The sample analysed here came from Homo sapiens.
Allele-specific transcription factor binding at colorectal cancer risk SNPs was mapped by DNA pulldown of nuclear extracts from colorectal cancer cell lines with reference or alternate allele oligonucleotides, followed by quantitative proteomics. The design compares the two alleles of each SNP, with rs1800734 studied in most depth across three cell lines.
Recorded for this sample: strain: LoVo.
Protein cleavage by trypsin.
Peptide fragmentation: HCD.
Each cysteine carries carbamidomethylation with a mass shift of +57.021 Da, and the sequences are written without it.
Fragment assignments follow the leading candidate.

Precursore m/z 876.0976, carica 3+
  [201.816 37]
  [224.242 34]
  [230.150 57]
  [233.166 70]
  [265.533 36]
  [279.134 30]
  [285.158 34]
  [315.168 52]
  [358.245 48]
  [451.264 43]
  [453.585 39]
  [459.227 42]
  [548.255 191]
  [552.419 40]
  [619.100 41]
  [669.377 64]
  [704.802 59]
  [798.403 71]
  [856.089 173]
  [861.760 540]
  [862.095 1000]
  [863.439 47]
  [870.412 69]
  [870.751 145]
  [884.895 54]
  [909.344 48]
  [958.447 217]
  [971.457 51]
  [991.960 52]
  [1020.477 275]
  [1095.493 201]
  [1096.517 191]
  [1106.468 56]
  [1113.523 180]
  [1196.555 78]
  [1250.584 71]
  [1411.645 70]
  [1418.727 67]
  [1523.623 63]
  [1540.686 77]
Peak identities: 451.264 -> y3 +YLR, 669.377 -> y5 +FA, 798.403 -> y6 +E, 958.447 -> y7 +C, 1095.493 -> y8 +H, 548.255 -> y8++, 1196.555 -> y9 +T, 1411.645 -> y11 +NT, 1540.686 -> y12 +E, 884.895 -> y14++ +EV, 991.960 -> y16++ +TI, 1020.477 -> y17++ +G, 1113.523 -> y18++ +W, 285.158 -> b4-H2O++, 870.412 -> prec-NH3+++, 870.751 -> prec-NH3+++ 13C
Proposed peptide: (+43.01)-KTKWGTIEVENTTHCEFAYLR, probability 0.99
Mods: carbamylation on the N-terminus
Formula: C116H176N32O36S
Monoisotopic mass: 2625.2646 Da
Share of listed intensity explained: 39%
Cleavages seen: 12 of 20
Taxon: Homo sapiens
Precursor neutral mass: 2625.271 Da
Order taken from the database: K1-K3, T6-I7, E8-V9, N11-T12, F17-A18, Y19-R21